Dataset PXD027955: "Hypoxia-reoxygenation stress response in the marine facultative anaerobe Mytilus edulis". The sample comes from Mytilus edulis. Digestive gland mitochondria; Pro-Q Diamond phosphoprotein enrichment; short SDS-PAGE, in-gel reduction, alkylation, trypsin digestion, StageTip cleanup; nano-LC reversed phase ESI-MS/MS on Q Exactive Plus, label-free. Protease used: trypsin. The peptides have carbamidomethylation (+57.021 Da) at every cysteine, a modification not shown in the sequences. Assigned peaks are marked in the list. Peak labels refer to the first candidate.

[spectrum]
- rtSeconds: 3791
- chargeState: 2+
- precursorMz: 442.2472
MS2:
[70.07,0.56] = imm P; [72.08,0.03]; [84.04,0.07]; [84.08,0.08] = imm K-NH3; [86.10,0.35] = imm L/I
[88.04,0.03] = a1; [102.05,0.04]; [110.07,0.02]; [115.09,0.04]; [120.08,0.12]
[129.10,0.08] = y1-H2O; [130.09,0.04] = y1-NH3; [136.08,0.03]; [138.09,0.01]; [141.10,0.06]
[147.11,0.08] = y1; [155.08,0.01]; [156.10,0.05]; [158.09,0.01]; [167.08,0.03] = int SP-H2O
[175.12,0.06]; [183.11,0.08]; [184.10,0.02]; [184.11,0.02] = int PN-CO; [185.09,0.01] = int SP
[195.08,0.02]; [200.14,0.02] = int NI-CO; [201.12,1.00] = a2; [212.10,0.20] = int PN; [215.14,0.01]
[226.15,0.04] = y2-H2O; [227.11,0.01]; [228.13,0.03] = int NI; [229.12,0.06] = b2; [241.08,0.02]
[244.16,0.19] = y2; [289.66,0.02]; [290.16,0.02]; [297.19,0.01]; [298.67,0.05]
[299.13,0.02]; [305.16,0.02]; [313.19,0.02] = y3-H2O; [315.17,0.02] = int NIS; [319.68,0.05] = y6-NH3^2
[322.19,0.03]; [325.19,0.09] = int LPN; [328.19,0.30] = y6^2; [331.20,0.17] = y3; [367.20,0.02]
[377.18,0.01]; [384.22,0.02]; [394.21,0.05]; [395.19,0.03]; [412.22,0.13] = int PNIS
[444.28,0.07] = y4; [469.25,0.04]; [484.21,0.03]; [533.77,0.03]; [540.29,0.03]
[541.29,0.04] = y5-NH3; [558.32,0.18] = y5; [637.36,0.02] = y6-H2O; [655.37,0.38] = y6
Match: DLPNISPK
Certainty: 99%
Chemical formula: C39H66N10O13
Monoisotopic mass: 882.4811 Da
Matched intensity: 79%
Source protein: Proteasome subunit beta (MEDL_53670, A0A8S3UC60)
Taxon: Mytilus edulis
Measured neutral mass: 882.480 Da